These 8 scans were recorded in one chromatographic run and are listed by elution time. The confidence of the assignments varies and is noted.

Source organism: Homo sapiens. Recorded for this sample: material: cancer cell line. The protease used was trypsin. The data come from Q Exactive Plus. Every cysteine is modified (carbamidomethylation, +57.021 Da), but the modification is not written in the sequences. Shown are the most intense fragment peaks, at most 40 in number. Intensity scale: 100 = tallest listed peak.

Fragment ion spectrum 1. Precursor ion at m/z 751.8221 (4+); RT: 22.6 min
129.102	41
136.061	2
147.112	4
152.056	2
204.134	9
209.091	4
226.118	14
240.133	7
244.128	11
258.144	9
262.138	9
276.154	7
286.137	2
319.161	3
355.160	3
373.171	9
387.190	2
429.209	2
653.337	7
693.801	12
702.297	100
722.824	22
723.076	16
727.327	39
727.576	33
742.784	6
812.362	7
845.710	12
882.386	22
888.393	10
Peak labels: none made
Putative IDs: no reliable match
Precursor neutral mass: 3003.259 Da

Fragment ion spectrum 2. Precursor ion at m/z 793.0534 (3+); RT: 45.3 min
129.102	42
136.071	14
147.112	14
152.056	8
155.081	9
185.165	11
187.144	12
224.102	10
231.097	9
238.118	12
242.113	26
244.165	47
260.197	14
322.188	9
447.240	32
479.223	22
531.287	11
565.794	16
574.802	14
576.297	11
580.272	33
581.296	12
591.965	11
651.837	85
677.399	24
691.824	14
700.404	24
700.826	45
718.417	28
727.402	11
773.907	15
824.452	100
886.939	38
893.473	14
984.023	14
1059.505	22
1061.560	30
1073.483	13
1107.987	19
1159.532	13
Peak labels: none made
Putative IDs: none found
Precursor neutral mass: 2376.138 Da

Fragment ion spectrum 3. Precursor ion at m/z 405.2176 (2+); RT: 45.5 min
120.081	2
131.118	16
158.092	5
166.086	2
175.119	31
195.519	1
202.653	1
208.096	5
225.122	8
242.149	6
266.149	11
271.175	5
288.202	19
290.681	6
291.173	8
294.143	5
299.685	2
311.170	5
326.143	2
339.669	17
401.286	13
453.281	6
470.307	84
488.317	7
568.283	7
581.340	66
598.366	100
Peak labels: 175.119 -> y1 +R; 288.202 -> y2 +I; 568.283 -> y4 +T(+79.97)V; 242.149 -> b3 +GLA; 158.092 -> y1-NH3; 271.175 -> y2-NH3; 470.307 -> y4-H3PO4
Putative IDs:
1. GLAT(+79.97)VIR	40%
2. another sequence or form	60%
Precursor neutral mass: 808.421 Da

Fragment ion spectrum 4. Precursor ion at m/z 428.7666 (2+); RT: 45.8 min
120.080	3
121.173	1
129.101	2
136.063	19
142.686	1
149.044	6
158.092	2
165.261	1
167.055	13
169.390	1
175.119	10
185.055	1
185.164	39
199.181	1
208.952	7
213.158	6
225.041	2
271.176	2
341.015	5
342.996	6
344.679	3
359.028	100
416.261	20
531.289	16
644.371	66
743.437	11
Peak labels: 175.119 -> y1 +R; 416.261 -> y3 +QL; 531.289 -> y4 +D; 644.371 -> y5 +L; 743.437 -> y6 +V; 213.158 -> b2 +LV; 158.092 -> y1-NH3; 271.176 -> y2-NH3; 185.164 -> a2
Putative IDs:
1. LVLDQLR	95%
Modifications: none
Theoretical neutral mass: 855.5178 Da
Error: +1.0 ppm
Explained intensity: 50%
Precursor neutral mass: 855.519 Da

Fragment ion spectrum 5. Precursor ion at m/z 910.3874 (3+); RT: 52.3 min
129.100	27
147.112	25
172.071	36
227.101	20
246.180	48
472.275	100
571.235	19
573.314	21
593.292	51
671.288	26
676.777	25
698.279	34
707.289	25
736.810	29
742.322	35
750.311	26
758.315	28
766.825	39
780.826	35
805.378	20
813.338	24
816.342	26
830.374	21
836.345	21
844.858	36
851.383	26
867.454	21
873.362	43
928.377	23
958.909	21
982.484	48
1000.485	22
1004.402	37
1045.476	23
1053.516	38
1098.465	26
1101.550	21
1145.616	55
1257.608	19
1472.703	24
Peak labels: none made
Putative IDs: none found
Precursor neutral mass: 2728.140 Da

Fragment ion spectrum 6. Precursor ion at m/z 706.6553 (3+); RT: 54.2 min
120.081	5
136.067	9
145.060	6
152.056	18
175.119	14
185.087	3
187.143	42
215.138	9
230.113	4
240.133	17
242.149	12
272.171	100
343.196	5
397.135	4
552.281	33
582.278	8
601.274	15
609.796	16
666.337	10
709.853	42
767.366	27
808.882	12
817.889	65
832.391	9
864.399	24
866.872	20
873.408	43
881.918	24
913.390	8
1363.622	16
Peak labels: none made
Putative IDs: unassigned
Precursor neutral mass: 2116.944 Da

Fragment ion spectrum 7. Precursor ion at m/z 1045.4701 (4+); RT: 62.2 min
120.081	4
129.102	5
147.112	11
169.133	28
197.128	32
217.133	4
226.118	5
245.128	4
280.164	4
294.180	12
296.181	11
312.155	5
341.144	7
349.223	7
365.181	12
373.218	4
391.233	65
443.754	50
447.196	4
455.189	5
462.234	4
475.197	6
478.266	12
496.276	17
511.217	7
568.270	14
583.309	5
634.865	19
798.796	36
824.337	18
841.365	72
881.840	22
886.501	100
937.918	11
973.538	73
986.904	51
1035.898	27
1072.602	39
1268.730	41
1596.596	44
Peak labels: none made
Putative IDs: none found
Precursor neutral mass: 4177.851 Da

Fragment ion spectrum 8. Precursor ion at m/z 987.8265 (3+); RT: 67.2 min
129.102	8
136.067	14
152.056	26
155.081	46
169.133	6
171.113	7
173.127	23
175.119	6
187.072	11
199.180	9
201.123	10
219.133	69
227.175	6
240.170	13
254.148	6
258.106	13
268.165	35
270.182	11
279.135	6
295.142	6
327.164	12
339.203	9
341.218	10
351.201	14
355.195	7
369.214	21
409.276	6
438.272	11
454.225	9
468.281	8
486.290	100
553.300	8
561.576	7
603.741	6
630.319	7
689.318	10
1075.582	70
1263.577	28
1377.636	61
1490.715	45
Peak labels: none made
Putative IDs: unassigned
Precursor neutral mass: 2960.458 Da